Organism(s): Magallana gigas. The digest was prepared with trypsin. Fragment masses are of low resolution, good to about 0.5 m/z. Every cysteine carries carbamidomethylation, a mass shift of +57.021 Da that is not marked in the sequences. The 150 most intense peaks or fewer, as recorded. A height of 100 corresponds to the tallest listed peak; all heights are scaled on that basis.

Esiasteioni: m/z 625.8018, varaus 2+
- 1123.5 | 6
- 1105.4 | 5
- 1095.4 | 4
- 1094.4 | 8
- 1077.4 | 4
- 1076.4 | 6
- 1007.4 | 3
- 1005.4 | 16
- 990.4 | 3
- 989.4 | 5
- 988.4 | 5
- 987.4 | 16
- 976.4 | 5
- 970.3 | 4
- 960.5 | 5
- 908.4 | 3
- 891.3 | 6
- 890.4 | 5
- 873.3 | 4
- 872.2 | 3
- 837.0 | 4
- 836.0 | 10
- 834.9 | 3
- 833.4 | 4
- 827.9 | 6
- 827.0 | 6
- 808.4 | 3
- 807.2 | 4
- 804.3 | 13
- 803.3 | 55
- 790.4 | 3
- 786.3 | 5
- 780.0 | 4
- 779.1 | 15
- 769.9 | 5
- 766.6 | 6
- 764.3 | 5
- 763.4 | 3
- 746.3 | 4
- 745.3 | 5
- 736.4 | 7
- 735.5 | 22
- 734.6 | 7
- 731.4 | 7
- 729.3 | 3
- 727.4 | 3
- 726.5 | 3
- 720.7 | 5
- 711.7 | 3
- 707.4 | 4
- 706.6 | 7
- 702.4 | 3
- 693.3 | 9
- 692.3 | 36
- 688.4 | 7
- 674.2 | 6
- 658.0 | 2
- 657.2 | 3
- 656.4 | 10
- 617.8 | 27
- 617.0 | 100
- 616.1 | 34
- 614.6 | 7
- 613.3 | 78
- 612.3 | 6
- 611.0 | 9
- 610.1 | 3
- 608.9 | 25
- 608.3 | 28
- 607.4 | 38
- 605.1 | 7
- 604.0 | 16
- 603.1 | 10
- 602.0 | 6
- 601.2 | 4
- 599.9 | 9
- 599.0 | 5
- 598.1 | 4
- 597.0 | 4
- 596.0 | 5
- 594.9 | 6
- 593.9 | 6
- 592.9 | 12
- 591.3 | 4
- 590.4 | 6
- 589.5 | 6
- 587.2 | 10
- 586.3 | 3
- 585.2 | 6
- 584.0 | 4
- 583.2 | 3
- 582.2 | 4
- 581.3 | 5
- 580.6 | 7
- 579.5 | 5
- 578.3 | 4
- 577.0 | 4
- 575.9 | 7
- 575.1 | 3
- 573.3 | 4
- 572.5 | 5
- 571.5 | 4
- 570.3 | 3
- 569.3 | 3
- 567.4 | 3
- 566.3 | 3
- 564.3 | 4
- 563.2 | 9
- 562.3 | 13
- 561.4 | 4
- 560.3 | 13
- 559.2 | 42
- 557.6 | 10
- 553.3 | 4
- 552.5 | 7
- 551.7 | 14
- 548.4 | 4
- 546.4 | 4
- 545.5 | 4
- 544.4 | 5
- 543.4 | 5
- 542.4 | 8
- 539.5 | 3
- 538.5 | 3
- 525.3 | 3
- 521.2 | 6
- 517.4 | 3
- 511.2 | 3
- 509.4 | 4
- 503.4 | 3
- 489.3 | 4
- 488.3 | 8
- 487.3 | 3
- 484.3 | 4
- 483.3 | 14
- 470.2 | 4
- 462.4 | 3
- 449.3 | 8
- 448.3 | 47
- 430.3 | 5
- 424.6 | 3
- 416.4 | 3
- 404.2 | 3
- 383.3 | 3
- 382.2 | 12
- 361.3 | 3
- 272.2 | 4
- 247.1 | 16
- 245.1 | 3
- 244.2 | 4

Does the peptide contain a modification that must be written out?
The answer is no.

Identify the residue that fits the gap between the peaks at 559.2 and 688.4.
Delta = 129.2; match: glutamate (E) (residue mass 129.0).

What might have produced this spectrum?
RSVTDEDSVSR [0.99]

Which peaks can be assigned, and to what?
361.3 y(3), 448.3 y(4), 692.3 y(6), 908.4 y(8), 1094.4 y(10), 559.2 b(5), 688.4 b(6), 803.3 b(7), 786.3 b(7)-NH3, 873.3 b(8)-NH3, 617.0 prec-H2O 2+, 449.3 y(4) isotope, 560.3 b(5) isotope, 693.3 y(6) isotope, 804.3 b(7) isotope, 1095.4 y(10) isotope

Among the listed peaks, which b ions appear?
b5, b6 and b7.

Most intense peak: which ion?
You are looking at prec-H2O 2+ at m/z 617.0, which corresponds to the whole peptide after loss of water.